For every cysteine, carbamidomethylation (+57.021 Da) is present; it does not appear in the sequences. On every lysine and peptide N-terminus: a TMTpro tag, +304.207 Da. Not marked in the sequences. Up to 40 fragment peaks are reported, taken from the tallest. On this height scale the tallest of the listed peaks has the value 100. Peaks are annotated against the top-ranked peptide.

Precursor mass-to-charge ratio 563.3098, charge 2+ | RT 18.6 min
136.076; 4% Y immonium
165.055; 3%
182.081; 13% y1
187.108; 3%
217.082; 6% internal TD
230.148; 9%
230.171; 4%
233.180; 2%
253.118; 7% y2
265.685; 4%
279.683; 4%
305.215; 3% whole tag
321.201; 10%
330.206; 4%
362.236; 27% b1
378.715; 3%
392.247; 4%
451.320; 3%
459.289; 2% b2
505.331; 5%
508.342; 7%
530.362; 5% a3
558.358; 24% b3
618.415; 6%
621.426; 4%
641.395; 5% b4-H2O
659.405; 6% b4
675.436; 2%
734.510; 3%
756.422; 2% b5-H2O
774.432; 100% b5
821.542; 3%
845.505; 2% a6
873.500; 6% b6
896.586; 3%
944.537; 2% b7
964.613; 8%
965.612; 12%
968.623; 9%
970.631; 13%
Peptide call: GPVTDVAY (prob. 0.99)
Mods: only the fixed ones
Theoretical neutral mass: 1124.6038 Da
Explained intensity: 63%
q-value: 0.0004
Protein match: WD repeat-containing protein 1 (Wdr1, O88342)
Measured neutral mass: 1124.605 Da
Termini: one end was not made by the enzyme
Residues the ladder does not order: none

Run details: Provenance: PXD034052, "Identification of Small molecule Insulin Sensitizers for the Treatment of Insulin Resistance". The sample analysed here came from Mus musculus. The sample: multiplex: pooled TMTpro-16plex channels of mixed experimental conditions. Protease used: trypsin. The instrument was Orbitrap Eclipse, and the fragmentation method was HCD.